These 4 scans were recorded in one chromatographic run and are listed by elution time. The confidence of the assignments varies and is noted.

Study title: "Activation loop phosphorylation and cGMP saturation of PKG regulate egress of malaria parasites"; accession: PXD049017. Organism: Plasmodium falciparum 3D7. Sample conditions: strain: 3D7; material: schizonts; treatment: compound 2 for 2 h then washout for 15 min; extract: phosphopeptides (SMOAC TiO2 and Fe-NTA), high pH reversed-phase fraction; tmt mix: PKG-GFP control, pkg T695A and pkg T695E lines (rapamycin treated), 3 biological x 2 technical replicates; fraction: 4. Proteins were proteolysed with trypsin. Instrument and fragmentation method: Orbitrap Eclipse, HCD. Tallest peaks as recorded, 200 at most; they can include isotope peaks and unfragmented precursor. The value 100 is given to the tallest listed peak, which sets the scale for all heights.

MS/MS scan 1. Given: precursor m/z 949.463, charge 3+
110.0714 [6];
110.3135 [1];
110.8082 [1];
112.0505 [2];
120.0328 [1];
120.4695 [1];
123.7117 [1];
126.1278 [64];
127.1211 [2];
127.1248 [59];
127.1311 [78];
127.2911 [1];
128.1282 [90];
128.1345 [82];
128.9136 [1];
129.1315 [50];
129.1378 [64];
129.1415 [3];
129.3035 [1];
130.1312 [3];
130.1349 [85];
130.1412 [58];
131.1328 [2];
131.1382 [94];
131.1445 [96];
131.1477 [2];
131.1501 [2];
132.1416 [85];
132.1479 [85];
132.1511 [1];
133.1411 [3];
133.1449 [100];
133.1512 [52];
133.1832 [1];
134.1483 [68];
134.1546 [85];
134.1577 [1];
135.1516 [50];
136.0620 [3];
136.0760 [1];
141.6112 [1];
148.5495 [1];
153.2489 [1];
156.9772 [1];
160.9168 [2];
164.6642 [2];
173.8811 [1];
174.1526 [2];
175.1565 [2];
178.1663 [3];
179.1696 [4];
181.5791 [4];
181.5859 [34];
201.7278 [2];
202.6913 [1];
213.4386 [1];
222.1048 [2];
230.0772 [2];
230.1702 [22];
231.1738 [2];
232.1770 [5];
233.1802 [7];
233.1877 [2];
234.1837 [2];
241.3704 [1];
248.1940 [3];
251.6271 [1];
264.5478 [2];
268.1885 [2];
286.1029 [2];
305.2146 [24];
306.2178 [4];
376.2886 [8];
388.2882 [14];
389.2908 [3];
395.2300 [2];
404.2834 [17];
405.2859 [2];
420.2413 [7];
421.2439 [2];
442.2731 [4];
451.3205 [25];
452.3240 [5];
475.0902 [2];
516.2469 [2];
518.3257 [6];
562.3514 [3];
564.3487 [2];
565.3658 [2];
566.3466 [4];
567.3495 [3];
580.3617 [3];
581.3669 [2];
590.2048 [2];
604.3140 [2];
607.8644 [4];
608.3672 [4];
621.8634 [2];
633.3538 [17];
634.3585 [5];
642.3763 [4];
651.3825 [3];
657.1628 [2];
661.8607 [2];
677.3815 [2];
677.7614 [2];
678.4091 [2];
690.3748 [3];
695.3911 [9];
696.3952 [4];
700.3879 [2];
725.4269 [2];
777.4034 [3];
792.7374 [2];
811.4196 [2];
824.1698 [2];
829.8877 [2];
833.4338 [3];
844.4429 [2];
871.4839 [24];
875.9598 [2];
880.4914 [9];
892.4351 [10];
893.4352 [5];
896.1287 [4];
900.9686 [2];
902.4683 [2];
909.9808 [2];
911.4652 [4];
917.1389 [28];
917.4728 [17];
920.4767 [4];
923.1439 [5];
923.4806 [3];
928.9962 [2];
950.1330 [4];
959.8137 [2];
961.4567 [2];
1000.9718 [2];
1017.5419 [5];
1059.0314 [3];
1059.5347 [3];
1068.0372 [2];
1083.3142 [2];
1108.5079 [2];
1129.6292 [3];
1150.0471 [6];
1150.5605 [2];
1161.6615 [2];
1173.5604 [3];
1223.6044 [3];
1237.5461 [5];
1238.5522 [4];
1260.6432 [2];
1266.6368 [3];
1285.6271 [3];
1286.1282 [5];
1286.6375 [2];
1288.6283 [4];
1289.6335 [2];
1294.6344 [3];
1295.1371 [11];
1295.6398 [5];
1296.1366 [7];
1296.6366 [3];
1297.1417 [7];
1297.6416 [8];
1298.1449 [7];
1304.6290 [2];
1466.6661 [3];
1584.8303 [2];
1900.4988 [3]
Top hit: [+304.2071]-VNDGSDSEELDS[+79.9663]SK[+304.2071]EDK[+304.2071]
Match confidence: fairly confident
Not ruled out: [+304.2071]-VNDGSDSEELDSS[+79.9663]K[+304.2071]EDK[+304.2071] [doubtful]
Molecular formula: C96[13C]21H192N23[15N]6O49P; Calculated mass: 2845.3688 Da; Protein: Early transcribed membrane protein 10.3 (PF3D7_1016900, Q8IJM9); Residues: 88-104; Organism: Plasmodium falciparum
Peaks accounted for for the first candidate:
133.1449,reporter ion
131.1445,reporter ion
131.1382,reporter ion
128.1282,reporter ion
132.1479,reporter ion
134.1546,reporter ion
130.1349,reporter ion
132.1416,reporter ion
128.1345,reporter ion
127.1311,reporter ion
134.1483,reporter ion
126.1278,reporter ion
129.1378,reporter ion
127.1248,reporter ion
130.1412,reporter ion
133.1512,reporter ion
129.1315,reporter ion
135.1516,reporter ion
451.3205,y1
305.2146,cleaved tag
633.3538,b3
404.2834,b1
892.4351,b6
695.3911,y3
376.2886,a1
518.3257,b2
1237.5461,b9
452.3240,y1 isotope
893.4352,b6 isotope
634.3585,b3 isotope
608.3672,y5^2 isotope
1238.5522,b9 isotope
306.2178,cleaved tag isotope
696.3952,y3 isotope
607.8644,y5^2
566.3466,y2
642.3763,y6-H3PO4^2
130.1312,reporter ion
129.1415,reporter ion
777.4034,b5
133.1411,reporter ion
690.3748,b4
1108.5079,b8
961.4567,b7-H2O
677.3815,y3-H2O
564.3487,y4^2
928.9962,y11-H3PO4^2
405.2859,b1 isotope
131.1501,reporter ion
131.1328,reporter ion
131.1477,reporter ion
127.1211,reporter ion
134.1577,reporter ion
132.1511,reporter ion

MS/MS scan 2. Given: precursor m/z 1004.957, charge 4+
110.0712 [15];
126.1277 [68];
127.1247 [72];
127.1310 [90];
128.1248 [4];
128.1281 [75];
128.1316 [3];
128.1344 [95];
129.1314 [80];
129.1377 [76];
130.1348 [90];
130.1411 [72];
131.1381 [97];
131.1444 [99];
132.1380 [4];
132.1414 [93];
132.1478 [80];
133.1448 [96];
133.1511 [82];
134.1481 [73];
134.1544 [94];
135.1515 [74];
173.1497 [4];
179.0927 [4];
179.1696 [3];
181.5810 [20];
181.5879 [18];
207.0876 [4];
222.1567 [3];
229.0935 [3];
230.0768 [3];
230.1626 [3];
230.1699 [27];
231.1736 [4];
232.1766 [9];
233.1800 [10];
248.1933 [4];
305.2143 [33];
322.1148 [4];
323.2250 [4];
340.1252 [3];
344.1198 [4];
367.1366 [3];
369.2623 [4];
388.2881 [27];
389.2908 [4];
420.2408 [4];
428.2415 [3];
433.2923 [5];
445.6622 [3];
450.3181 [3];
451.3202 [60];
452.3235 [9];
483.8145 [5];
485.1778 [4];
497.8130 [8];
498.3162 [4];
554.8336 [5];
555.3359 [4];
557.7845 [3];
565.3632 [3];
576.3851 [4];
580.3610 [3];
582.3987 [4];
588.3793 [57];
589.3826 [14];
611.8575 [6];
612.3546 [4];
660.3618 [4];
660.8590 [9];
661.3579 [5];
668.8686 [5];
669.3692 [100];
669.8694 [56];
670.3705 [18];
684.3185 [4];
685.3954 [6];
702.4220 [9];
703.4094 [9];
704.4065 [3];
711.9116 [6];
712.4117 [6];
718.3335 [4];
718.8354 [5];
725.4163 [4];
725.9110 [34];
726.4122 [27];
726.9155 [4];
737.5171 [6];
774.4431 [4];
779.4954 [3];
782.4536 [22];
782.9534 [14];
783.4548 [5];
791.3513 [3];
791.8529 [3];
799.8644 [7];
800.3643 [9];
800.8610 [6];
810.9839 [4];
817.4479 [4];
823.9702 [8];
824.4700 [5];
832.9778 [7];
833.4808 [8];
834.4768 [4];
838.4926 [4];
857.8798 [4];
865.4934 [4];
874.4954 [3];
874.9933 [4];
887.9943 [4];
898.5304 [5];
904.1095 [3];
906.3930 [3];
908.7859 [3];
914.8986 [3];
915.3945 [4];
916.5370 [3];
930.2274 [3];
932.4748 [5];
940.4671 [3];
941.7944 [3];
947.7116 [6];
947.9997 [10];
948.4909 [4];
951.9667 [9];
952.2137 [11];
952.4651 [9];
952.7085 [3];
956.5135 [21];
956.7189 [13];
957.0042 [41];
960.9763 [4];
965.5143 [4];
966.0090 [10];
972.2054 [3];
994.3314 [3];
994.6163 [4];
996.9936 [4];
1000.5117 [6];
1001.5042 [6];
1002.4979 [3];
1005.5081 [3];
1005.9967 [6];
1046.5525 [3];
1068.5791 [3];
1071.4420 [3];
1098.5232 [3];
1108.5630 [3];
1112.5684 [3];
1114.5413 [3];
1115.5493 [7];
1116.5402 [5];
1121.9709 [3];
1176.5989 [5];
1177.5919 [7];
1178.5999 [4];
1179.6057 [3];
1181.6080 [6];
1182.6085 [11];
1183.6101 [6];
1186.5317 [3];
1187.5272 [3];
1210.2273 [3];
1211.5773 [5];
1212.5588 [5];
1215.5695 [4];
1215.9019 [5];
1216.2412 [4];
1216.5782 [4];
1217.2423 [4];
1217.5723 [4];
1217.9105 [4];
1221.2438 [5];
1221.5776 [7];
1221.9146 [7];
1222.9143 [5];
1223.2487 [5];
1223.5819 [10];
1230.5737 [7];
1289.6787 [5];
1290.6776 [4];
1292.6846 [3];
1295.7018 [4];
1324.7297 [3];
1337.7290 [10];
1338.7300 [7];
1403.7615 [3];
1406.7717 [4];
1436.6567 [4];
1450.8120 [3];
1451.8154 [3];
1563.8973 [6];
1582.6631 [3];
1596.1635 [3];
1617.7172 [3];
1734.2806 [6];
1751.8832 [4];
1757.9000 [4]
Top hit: [+304.2071]-K[+304.2071]QENNDILTT[+79.9663]NNNDYS[+79.9663]HDNSNDNHK[+304.2071]
Match confidence: doubtful
Not ruled out: [+304.2071]-K[+304.2071]QENNDILTT[+79.9663]NNNDY[+79.9663]SHDNSNDNHK[+304.2071] [doubtful]; [+304.2071]-K[+304.2071]QENNDILT[+79.9663]TNNNDYS[+79.9663]HDNSNDNHK[+304.2071] [doubtful]; [+304.2071]-K[+304.2071]QENNDILT[+79.9663]TNNNDY[+79.9663]SHDNSNDNHK[+304.2071] [doubtful]
Peaks accounted for for the first candidate:
669.3692,b6^2
131.1444,reporter ion
131.1381,reporter ion
133.1448,reporter ion
128.1344,reporter ion
134.1544,reporter ion
132.1414,reporter ion
130.1348,reporter ion
127.1310,reporter ion
133.1511,reporter ion
132.1478,reporter ion
129.1314,reporter ion
129.1377,reporter ion
128.1281,reporter ion
135.1515,reporter ion
134.1481,reporter ion
130.1411,reporter ion
127.1247,reporter ion
126.1277,reporter ion
451.3202,y1
588.3793,y2
669.8694,b6^2 isotope
725.9110,b7^2
305.2143,cleaved tag
726.4122,b7^2 isotope
782.4536,b8^2
670.3705,b6^2 2nd isotope
110.0712,Imm-H
589.3826,y2 isotope
782.9534,b8^2 isotope
1337.7290,b6
702.4220,y3
452.3235,y1 isotope
660.8590,b6-NH3^2
497.8130,b3^2
833.4808,b9^2 isotope
823.9702,b9-H2O^2
832.9778,b9^2
1338.7300,b6 isotope
1230.5737,y8-NH3
1115.5493,y7-NH3
685.3954,y3-NH3
1000.5117,y6-H2O
737.5171,b1
1563.8973,b8
611.8575,b5^2
554.8336,b4^2
661.3579,b6-NH3^2 isotope
433.2923,b2^2
783.4548,b8^2 2nd isotope
824.4700,b9-H2O^2 isotope
344.1198,int NND
684.3185,y9-NH3^2
726.9155,b7^2 2nd isotope
994.6163,b3
132.1380,reporter ion
660.3618,b6-H2O^2
874.9933,b10-H3PO4^2 isotope
555.3359,b4^2 isotope
612.3546,b5^2 isotope
369.2623,b1^2
498.3162,b3^2 isotope
128.1248,reporter ion
817.4479,y4
1450.8120,b7
230.0768,int ND
874.4954,b10-H3PO4^2
229.0935,int NN
1451.8154,b7 isotope
128.1316,reporter ion
557.7845,y7-H2O^2
367.1366,int HDN

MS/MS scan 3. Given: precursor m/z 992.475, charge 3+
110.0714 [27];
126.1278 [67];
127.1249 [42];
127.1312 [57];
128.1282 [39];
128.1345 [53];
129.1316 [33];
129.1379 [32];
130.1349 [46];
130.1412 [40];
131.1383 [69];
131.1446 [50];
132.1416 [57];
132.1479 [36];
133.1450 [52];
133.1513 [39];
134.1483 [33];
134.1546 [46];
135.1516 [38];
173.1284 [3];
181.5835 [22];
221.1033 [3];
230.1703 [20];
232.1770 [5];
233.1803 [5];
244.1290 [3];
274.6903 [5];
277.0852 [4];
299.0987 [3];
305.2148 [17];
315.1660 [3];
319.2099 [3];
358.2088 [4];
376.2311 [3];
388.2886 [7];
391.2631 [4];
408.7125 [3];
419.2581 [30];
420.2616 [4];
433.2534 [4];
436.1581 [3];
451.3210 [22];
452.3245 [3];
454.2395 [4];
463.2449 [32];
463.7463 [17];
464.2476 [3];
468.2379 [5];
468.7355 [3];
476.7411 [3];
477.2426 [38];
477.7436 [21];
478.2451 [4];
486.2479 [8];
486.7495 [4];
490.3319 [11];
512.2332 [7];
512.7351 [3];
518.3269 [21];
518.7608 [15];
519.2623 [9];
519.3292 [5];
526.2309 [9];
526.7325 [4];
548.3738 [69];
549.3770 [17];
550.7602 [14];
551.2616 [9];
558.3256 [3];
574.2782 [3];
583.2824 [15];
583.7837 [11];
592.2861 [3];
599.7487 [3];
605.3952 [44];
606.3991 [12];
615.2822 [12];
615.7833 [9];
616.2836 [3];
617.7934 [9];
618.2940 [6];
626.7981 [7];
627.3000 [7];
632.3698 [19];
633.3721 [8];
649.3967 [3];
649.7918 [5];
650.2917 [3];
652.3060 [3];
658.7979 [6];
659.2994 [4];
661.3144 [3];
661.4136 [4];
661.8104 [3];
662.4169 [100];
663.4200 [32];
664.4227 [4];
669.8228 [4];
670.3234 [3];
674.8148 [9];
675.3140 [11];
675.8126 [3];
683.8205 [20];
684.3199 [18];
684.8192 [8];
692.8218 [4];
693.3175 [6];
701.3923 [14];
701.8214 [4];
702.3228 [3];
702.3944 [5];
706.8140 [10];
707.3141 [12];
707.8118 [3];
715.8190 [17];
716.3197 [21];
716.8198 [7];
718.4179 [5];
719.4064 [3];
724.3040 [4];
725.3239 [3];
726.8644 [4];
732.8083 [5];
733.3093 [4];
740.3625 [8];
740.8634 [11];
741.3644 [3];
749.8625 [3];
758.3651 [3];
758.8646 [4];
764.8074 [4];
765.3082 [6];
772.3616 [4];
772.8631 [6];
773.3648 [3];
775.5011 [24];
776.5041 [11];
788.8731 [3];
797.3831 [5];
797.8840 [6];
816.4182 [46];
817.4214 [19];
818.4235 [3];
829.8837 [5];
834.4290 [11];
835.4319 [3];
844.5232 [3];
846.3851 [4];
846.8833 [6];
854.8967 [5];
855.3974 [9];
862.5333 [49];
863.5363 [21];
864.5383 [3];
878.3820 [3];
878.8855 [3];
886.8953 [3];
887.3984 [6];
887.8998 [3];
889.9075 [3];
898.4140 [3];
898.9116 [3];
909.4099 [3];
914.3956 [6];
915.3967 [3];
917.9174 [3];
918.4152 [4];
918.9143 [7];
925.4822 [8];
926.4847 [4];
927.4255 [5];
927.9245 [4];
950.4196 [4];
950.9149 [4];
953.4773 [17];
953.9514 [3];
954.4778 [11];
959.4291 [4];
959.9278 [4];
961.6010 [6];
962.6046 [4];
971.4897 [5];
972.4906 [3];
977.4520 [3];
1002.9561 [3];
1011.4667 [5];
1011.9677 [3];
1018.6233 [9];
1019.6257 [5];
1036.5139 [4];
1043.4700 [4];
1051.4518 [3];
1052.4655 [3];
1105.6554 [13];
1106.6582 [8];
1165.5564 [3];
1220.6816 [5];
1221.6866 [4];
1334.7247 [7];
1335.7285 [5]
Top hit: [+304.2071]-NVNS[+79.9663]DHM[+15.9949]ESNINDSGVSLGGPK[+304.2071]
Match confidence: confident
Not ruled out: none found
Molecular formula: C107[13C]14H198N31[15N]4O47PS; Calculated mass: 2974.3989 Da; Protein: E3 ubiquitin-protein ligase, putative (PF3D7_1004300, Q8IJZ4); Residues: 902-923; Organism: Plasmodium falciparum
Peaks accounted for:
662.4169,y4
548.3738,y2
131.1383,reporter ion
126.1278,reporter ion
127.1312,reporter ion
132.1416,reporter ion
128.1345,reporter ion
133.1450,reporter ion
131.1446,reporter ion
862.5333,y6
134.1546,reporter ion
130.1349,reporter ion
816.4182,b5-H3PO4
605.3952,y3
127.1249,reporter ion
130.1412,reporter ion
133.1513,reporter ion
128.1282,reporter ion
135.1516,reporter ion
477.2426,b6-H3PO4^2
132.1479,reporter ion
134.1483,reporter ion
129.1316,reporter ion
663.4200,y4 isotope
129.1379,reporter ion
419.2581,b1
110.0714,Imm-H
775.5011,y5
451.3210,y1
863.5363,y6 isotope
477.7436,b6-H3PO4^2 isotope
518.3269,b2
716.3197,b10-H3PO4^2 isotope
632.3698,b3
817.4214,b5-H3PO4 isotope
953.4773,b6-H3PO4
715.8190,b10-H3PO4^2
305.2148,cleaved tag
549.3770,y2 isotope
550.7602,b7-H3PO4^2
701.3923,b4-H3PO4
1105.6554,y9
606.3991,y3 isotope
615.2822,b8-H3PO4^2
490.3319,a2
776.5041,y5 isotope
954.4778,b6-H3PO4 isotope
526.2309,b6^2
551.2616,b7-H3PO4^2 isotope
615.7833,b8-H3PO4^2 isotope
1018.6233,y8
633.3721,b3 isotope
1106.6582,y9 isotope
1334.7247,y11
716.8198,b10-H3PO4^2 2nd isotope
961.6010,y7
772.8631,b11-H3PO4^2 isotope
658.7979,b9-H3PO4^2
887.3984,b13-H3PO4^2 isotope
765.3082,b10^2 isotope
914.3956,b5
1019.6257,y8 isotope
1335.7285,y11 isotope
1220.6816,y10
702.3944,b4-H3PO4 isotope
274.6903,y2^2
519.3292,b2 isotope
1221.6866,y10 isotope
391.2631,a1
664.4227,y4 2nd isotope
659.2994,b9-H3PO4^2 isotope
420.2616,b1 isotope
962.6046,y7 isotope
764.8074,b10^2
526.7325,b6^2 isotope
772.3616,b11-H3PO4^2
478.2451,b6-H3PO4^2 2nd isotope
277.0852,int M[+15.9949]E
452.3245,y1 isotope
864.5383,y6 2nd isotope
1051.4518,b6
773.3648,b11-H3PO4^2 2nd isotope
886.8953,b13-H3PO4^2
887.8998,b13-H3PO4^2 2nd isotope
844.5232,y6-H2O
244.1290,int SGV
599.7487,b7^2
315.1660,int SNI
616.2836,b8-H3PO4^2 2nd isotope
818.4235,b5-H3PO4 2nd isotope
915.3967,b5 isotope

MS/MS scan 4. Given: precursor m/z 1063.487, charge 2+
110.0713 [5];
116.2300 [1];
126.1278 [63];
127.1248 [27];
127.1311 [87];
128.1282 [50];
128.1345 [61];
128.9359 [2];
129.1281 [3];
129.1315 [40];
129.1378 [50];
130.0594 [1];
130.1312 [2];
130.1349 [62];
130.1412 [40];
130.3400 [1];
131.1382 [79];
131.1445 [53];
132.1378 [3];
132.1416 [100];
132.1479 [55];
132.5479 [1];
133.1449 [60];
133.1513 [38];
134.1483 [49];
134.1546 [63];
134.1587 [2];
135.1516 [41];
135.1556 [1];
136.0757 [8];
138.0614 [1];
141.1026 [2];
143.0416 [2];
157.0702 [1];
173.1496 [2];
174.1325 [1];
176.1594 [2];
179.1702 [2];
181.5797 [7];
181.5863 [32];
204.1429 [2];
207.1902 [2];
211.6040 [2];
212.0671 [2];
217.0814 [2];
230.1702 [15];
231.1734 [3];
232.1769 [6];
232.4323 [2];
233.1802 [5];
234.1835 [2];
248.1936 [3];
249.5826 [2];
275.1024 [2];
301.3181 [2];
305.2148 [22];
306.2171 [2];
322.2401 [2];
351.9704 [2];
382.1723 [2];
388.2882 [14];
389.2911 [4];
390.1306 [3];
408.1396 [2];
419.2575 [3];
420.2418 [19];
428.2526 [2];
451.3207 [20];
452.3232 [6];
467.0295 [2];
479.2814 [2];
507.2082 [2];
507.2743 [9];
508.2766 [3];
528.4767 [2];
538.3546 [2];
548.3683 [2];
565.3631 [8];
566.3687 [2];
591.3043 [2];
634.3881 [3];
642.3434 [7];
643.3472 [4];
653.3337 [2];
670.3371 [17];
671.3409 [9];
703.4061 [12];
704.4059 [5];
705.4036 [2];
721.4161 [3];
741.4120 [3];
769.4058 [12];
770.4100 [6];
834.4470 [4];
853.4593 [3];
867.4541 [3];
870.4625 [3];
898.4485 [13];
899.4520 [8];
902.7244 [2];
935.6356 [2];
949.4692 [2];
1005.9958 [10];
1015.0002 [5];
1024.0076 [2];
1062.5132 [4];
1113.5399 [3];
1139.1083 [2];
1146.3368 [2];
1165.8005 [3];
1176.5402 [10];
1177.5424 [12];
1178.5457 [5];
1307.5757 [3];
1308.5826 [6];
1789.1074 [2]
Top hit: [+304.2071]-DSYVEYDMSS[+79.9663]NK[+304.2071]
Match confidence: leaning
Not ruled out: [+304.2071]-DSYVEYDMS[+79.9663]SNK[+304.2071] [doubtful]
Protein: Sentrin-specific protease 1 (PF3D7_1233900, Q8I583); Residues: 574-585; Organism: Plasmodium falciparum
Peaks accounted for for the first candidate:
132.1416,reporter ion
127.1311,reporter ion
131.1382,reporter ion
134.1546,reporter ion
126.1278,reporter ion
130.1349,reporter ion
128.1345,reporter ion
133.1449,reporter ion
132.1479,reporter ion
131.1445,reporter ion
128.1282,reporter ion
129.1378,reporter ion
134.1483,reporter ion
135.1516,reporter ion
129.1315,reporter ion
130.1412,reporter ion
133.1513,reporter ion
127.1248,reporter ion
305.2148,cleaved tag
451.3207,y1
420.2418,b1
670.3371,b3
898.4485,b5
1177.5424,b7 isotope
769.4058,b4
1176.5402,b7
507.2743,b2
671.3409,b3 isotope
136.0757,Imm-Y
565.3631,y2
899.4520,b5 isotope
642.3434,a3
452.3232,y1 isotope
770.4100,b4 isotope
1178.5457,b7 2nd isotope
643.3472,a3 isotope
390.1306,int EYD-H2O
721.4161,y4-H3PO4
741.4120,a4
132.1378,reporter ion
508.2766,b2 isotope
129.1281,reporter ion
634.3881,y3-H3PO4
1307.5757,b8
507.2082,int VEYD
479.2814,a2
566.3687,y2 isotope
408.1396,int EYD
306.2171,cleaved tag isotope
134.1587,reporter ion
130.1312,reporter ion
135.1556,reporter ion